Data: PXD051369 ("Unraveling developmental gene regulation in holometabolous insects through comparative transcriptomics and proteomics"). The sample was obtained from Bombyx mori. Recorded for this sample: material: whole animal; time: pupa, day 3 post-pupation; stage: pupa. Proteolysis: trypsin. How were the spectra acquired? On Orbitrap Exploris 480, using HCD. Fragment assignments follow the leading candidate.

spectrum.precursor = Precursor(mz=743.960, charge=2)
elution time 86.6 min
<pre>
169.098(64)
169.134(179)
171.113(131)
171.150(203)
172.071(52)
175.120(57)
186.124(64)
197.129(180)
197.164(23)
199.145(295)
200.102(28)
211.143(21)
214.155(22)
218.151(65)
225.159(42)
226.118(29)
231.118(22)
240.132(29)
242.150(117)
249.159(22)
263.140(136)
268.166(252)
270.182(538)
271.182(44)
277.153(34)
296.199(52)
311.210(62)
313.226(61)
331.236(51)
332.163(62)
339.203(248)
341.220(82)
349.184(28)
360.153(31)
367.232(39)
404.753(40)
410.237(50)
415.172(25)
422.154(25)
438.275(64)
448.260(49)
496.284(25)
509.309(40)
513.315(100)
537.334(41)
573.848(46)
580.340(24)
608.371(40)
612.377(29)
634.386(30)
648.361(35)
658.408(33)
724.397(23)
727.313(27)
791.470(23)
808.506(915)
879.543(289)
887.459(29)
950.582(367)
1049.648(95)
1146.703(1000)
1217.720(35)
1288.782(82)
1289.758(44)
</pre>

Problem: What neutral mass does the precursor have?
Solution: Multiplying (m/z − 1.00728) by 2 gives a neutral mass of 1485.905 Da.

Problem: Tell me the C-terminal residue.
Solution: Arginine, i.e. R.

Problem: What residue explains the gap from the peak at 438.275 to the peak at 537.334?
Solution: gap=99.059; residue=valine (V); residue mass=99.068

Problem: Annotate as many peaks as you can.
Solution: y1+ = 175.12; y5+ = 513.32; y6+ = 612.38; y8+ = 808.51; y8++ = 404.75; y9+ = 879.54; y10+ = 950.58; y11+ = 1049.65; y12+ = 1146.70; y12++ = 573.85; y13+ = 1217.72; y14+ = 1288.78; b2+ = 199.15; b3+ = 270.18; b4+ = 341.22; b5+ = 438.28; b6+ = 537.33; b7+ = 608.37; y5-NH3+ = 496.28; y8-NH3+ = 791.47; a2+ = 171.15; a4+ = 313.23; int. AP = 169.10; int. PV-CO = 169.13; int. VA = 171.11; int. PV = 197.13; int. AAP = 240.13; int. VAA = 242.15; int. APV = 268.17; int. PVV = 296.20; int. VAAP = 339.20; int. APVV = 367.23

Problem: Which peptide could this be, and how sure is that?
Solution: VVAAPVAAPVVPVAAR - 99%

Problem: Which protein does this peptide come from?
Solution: Putative cuticle protein (BmorCPR70, C0H6R2), residues 129 to 144.

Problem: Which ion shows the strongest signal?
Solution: m/z 1146.703 is y12+: the last 12 residues (PVAAPVVPVAAR), charge 1+.

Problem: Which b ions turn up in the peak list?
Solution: b2, b3, b4, b5, b6 and b7.